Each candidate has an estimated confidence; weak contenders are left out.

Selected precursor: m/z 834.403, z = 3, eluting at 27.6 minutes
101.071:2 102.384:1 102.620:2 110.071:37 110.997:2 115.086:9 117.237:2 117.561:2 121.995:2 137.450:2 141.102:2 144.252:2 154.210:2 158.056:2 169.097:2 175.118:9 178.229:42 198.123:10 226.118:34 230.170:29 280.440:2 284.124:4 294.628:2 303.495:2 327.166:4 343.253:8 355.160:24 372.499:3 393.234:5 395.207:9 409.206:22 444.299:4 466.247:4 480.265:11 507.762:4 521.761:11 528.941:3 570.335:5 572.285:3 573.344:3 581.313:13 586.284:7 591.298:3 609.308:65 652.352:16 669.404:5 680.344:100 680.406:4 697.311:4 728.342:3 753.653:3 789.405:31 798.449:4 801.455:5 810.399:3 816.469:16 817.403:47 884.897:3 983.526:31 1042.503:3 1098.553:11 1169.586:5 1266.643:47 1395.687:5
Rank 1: (tmt)-YSEAHPQEPADGQEVLQAM(ox)R
Certainty: good
Could also be: -
Elemental formula: C103[13C]4H166N29[15N]O37S; Calculated mass: 2500.1855 Da; Matched intensity: 79%; Cleavages seen: 9 of 19; Organism: Rattus norvegicus; Neutral mass: 2500.187 Da; Order not shown by the fragments: P6-Q7, P9-E14, V15-M19
Labelled peaks: 101.071 immonium Q; 110.071 immonium H; 141.102 int(PA-CO); 169.097 int(PA); 175.118 y1; 198.123 int(PQ-CO); 226.118 int(PQ); 230.170 whole tag; 284.124 int(PAD); 355.160 int(PQE); 393.234 b1; 409.206 b5 2+; 480.265 b2; 521.761 b7 2+; 570.335 y5-CH4SO; 581.313 a3; 586.284 b8 2+; 591.298 b3-H2O; 609.308 b3; 652.352 a4; 669.404 y6-CH4SO; 680.344 b4; 789.405 a5; 798.449 y7-CH4SO; 817.403 b5; 884.897 b14 2+; 983.526 y9-CH4SO; 1098.553 y10-CH4SO; 1169.586 y11-CH4SO; 1266.643 y12-CH4SO; 1395.687 y13-CH4SO

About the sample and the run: This one is from Rattus norvegicus. The protease used was trypsin. Instrument: Q Exactive; fragmentation: HCD.